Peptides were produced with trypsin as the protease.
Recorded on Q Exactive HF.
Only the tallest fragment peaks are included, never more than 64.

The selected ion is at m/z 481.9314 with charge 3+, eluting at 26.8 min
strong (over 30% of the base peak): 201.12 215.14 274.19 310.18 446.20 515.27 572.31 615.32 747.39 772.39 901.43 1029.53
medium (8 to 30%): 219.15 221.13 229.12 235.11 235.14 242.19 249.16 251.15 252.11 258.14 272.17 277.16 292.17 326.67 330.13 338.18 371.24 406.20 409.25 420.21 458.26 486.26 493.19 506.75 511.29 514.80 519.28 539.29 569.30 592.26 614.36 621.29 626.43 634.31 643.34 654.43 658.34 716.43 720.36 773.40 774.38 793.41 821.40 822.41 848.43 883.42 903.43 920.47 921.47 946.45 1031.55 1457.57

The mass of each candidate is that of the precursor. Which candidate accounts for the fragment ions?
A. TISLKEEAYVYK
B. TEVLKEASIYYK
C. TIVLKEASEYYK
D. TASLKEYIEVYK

TISLKEEAYVYK (A).

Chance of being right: 99%
Assigned peaks: 310.18 y2; 409.25 y3; 572.31 y4; 643.34 y5; 772.39 y6; 901.43 y7; 1029.53 y8; 515.27 y8++; 615.32 y10++; 215.14 b2; 292.17 y2-H2O; 883.42 y7-H2O; 506.75 y8-NH3++; 330.13 internal EEA; 458.26 internal SLKE; 493.19 internal EEAY